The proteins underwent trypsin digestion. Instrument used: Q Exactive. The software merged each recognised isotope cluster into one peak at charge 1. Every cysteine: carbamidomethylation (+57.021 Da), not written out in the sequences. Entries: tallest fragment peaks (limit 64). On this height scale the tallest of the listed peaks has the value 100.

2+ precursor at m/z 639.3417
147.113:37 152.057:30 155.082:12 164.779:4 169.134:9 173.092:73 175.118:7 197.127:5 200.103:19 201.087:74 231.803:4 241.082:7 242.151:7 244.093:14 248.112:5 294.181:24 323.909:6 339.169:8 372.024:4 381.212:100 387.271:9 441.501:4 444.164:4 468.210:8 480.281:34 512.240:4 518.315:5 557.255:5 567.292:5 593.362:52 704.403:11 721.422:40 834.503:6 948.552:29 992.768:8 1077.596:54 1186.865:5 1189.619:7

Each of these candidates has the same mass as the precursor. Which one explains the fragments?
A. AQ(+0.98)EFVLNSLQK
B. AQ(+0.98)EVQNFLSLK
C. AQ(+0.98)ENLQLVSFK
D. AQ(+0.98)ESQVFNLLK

AQ(+0.98)ENLQLVSFK, option C. The number of matched b and y ions is 4 for A, 6 for B, 11 for C and 4 for D.

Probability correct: 98%
Labelled peaks: 147.113 [y1+], 294.181 [y2+], 381.212 [y3+], 480.281 [y4+], 593.362 [y5+], 721.422 [y6+], 834.503 [y7+], 948.552 [y8+], 1077.596 [y9+], 201.087 [b2+], 557.255 [b5+], 704.403 [y6-NH3+], 1189.619 [y10-NH3+], 173.092 [a2+], 242.151 [internal LQ], 244.093 [internal EN]